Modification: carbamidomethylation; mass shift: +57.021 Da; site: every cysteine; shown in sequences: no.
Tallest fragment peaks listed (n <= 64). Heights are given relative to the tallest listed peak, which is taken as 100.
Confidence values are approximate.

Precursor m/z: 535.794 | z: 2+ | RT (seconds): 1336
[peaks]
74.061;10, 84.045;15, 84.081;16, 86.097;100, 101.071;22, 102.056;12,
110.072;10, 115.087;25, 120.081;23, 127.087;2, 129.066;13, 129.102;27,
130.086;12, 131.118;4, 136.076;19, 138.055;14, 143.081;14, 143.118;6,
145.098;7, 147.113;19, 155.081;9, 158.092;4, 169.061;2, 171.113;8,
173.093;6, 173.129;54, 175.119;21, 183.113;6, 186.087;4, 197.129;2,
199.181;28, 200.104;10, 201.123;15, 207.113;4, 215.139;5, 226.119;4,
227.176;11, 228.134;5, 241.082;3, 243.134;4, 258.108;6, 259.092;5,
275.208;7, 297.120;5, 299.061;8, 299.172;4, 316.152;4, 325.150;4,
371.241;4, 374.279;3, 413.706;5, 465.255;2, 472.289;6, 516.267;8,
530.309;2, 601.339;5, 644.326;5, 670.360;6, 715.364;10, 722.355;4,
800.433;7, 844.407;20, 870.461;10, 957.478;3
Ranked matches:
1) LLEAQGHFR (0.99)
Calculated monoisotopic mass: 1069.5669 Da | Matched intensity: 41% | Bond coverage: 5 of 8 | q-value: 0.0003 | Protein match: Spectrin alpha, non-erythrocytic 1 (SPTAN1, A0ABI8AFI9) | Position in protein: 2084-2092 | Species: Felis catus | Observed mass: 1069.573 Da | Order taken from the database: G6-F8
Annotated peaks: 175.12 [y1+], 516.27 [y4+], 644.33 [y5+], 715.36 [y6+], 844.41 [y7+], 227.18 [b2+], 158.09 [y1-NH3+], 413.71 [y7-H2O++], 199.18 [a2+], 84.05 [imm(E-H2O)], 86.10 [imm(L/I)], 101.07 [imm(Q)], 102.06 [imm(E)], 110.07 [imm(H)], 120.08 [imm(F)]

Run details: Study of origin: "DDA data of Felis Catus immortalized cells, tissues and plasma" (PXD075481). Origin (species): Felis catus. Sample details: material: brain tissue; health: healthy. Enzyme: trypsin. Acquisition details: instrument Q Exactive HF, fragmentation HCD.